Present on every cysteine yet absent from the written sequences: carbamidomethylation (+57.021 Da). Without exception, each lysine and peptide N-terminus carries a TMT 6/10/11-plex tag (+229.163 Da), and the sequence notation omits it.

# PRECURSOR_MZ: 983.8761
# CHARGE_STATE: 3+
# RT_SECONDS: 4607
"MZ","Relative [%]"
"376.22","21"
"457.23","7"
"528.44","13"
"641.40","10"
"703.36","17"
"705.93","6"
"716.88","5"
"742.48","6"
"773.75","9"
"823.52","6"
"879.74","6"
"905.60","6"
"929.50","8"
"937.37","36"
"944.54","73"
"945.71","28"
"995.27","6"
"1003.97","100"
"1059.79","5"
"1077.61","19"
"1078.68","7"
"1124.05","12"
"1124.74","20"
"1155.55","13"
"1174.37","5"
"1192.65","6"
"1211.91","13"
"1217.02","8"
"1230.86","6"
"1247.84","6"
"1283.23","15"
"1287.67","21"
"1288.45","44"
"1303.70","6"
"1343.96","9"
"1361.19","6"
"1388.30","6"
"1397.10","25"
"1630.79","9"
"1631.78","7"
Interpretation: GVAALTSDPAVQAIVLDTASDVLDK and a sodium ion in place of a proton (+21.982 Da), position not fixed by the fragments (40%)
Neutral mass: 2948.606 Da
Assigned peaks:
y1	376.22
b3	457.23
b4	528.44
b5	641.40
y4	703.36
b13++	705.93
b6	742.48
y6	905.60
b17++	937.37
b8	944.54
b8 isotope	945.71
y17++	1003.97
y8	1077.61
y8 isotope	1078.68
b21++	1124.05
y20++	1155.55
y21++	1211.91
b24++	1287.67

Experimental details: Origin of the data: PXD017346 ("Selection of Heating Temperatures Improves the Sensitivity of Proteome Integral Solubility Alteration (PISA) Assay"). The sample comes from Homo sapiens. Conditions of this sample: material: cell line lysate. The digesting enzyme was trypsin. The instrument was Orbitrap Fusion, and the fragmentation method was CID. Fragment m/z values are accurate only to about 0.5.